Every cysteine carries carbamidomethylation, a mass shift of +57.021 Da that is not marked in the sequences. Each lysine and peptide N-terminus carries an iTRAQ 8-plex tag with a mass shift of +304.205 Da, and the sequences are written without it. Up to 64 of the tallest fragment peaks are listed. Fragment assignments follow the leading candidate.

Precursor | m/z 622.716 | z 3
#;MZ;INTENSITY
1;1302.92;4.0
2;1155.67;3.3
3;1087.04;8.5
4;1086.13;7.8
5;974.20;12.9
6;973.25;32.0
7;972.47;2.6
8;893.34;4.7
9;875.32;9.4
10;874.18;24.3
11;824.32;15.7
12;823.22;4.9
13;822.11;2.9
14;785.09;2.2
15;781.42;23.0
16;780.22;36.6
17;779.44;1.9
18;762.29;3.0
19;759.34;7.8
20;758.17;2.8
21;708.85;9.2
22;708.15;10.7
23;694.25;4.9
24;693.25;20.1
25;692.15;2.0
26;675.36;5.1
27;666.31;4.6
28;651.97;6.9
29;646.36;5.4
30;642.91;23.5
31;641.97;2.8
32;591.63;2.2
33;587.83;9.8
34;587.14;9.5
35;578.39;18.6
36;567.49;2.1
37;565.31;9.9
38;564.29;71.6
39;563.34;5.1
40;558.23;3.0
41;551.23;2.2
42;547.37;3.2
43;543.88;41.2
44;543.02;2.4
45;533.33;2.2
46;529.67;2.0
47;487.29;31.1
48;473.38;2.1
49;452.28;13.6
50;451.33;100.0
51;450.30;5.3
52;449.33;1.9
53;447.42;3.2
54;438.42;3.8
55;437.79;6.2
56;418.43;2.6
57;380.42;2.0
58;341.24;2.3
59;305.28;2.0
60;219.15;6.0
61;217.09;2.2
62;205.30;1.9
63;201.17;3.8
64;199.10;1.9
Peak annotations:
y1	451.33
y2	564.29
y3	693.25
y4	780.22
y5	893.34
y5^2	447.42
b2	533.33
b3	646.36
b4	759.34
b5	874.18
b5^2	437.79
b6	973.25
b6^2	487.29
b7^2	543.88
b8^2	587.83
b9^2	651.97
b10^2	708.15
y3-H2O	675.36
y4-H2O	762.29
b8-H2O^2	578.39
b9-H2O^2	642.91
y1+i	452.28
y2+i	565.31
y3+i	694.25
y4+i	781.42
b5+i	875.32
b6+i	974.20
Likeliest peptide: LDILDVLSEIK (99%)
Mods: only the fixed ones | Chemical formula: C71[13C]14H148N18[15N]2O25 | Theoretical neutral mass: 1865.1335 Da | Matched intensity: 79% | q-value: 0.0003 | Protein match: Adenylosuccinate synthetase (Adss1, A0A8I6G9X7) | Location: 343-353 | Precursor neutral mass: 1865.126 Da | Order taken from the database: L1-D2

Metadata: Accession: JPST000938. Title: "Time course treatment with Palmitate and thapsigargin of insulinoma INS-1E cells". The origin of the sample is Rattus rattus. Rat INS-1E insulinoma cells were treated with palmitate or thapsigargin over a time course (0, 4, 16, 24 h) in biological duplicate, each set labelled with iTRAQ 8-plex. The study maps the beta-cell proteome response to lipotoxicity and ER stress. The sample: material: INS-1E insulinoma cells; strain: INS-1E. The protease used was trypsin. Data were collected with CID fragmentation on LTQ Orbitrap Velos. Fragment m/z values are accurate only to about 0.5.